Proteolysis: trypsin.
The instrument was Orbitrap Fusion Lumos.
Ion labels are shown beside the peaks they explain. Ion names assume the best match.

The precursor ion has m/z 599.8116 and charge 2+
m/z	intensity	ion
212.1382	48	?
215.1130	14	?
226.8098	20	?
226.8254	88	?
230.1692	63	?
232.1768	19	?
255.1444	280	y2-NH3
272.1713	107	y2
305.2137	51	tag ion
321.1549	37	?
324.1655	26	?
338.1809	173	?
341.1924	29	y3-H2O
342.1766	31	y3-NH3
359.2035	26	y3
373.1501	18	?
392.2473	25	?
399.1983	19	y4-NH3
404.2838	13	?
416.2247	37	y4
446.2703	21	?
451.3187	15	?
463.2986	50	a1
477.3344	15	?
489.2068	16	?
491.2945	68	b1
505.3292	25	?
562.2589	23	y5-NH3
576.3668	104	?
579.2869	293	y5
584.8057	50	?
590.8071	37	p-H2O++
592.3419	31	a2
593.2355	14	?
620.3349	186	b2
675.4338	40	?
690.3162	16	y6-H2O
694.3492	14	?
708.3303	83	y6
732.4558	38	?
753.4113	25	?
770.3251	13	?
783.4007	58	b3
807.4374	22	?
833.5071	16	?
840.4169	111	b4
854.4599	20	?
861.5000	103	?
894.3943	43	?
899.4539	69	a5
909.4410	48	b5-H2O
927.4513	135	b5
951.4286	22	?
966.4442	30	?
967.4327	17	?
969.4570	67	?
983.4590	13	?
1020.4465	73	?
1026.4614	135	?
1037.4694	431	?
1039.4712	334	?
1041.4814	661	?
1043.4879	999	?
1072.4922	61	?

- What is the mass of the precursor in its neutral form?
  The value is 1197.609 Da, the product of (m/z − 1.00728) and 2.

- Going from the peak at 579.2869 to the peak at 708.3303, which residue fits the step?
  The step is 129.0434; glutamate (E) has residue mass 129.0426 and matches it.

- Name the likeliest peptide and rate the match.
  {"(tmtpro)-WEYGSPR": "very high, 99%"}

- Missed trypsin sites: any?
  Zero.

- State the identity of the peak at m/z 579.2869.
  m/z 579.2869 corresponds to y5, i.e. the last 5 residues (YGSPR), charge 1+.